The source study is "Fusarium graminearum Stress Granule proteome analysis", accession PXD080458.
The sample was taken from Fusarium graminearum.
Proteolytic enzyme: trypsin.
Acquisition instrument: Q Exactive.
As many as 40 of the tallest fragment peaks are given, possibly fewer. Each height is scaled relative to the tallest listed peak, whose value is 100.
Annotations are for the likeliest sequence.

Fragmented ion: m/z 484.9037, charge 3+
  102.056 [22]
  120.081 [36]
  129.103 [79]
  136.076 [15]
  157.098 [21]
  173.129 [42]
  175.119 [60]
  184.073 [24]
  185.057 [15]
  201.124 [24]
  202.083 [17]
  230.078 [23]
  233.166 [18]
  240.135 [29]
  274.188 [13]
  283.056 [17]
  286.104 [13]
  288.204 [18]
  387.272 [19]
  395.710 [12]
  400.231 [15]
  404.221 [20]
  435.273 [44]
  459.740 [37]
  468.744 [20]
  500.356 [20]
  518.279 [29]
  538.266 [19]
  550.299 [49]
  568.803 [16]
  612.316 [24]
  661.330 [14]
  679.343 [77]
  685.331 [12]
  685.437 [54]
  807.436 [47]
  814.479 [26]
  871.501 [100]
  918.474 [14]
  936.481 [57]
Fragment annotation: imm E at 102.056, imm F at 120.081, int. TV-CO at 173.129, y1 at 175.119, int. TV at 201.124, a2 at 202.083, b2 at 230.078, y2 at 288.204, y6-NH3^2 at 395.710, y6^2 at 404.221, y3 at 435.273, y7-H2O^2 at 459.740, y7^2 at 468.744, y8^2 at 518.279, y4 at 550.299, y9^2 at 568.803, y10^2 at 612.316, y5-H2O at 661.330, y5 at 679.343, y6 at 807.436, y7-H2O at 918.474, y7 at 936.481
Rank 1: NDSTVEKEDFLR
How sure: 99%
Elemental formula: C61H97N17O24
Intensity explained: 58%
Observed mass: 1451.689 Da
Residues whose order the peaks leave open: N1-D2
Looks chimeric with: VGEGQILVR [z=2] - b2 at 157.098, y2 at 274.188, y3 at 387.272, y4 at 500.356, y6 at 685.437, y7 at 814.479, y8 at 871.501